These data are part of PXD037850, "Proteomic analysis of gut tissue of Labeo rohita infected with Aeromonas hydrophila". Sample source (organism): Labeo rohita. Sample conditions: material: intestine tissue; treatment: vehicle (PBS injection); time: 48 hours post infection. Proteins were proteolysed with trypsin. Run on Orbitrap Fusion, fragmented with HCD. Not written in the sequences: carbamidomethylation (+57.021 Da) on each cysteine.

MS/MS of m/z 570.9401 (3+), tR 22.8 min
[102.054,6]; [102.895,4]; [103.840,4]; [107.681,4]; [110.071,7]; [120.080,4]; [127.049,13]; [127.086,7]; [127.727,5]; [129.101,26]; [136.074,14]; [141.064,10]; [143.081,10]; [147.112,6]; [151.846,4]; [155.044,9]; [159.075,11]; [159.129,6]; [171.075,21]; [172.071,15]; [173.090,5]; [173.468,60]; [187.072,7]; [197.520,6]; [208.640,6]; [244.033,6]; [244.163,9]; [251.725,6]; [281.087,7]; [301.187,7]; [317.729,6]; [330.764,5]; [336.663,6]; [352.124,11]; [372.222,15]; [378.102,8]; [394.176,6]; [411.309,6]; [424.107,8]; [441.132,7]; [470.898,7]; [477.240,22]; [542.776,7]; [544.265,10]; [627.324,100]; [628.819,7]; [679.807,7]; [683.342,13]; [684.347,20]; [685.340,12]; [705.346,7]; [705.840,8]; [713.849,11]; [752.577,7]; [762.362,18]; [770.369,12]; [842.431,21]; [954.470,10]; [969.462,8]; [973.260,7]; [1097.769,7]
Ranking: {"GNNGDP(ox)GLQGP(ox)KGDAGPK": "35%", "other": "65%"}
Observed mass: 1709.798 Da
Annotation: 129.101 y1-H2O, 147.112 y1, 155.044 b2-NH3, 172.071 b2, 244.163 y2, 301.187 y3, 372.222 y4, 441.132 b5-NH3, 477.240 y10-NH3++, 544.265 y6, 627.324 y13++, 770.369 y16++, 842.431 y9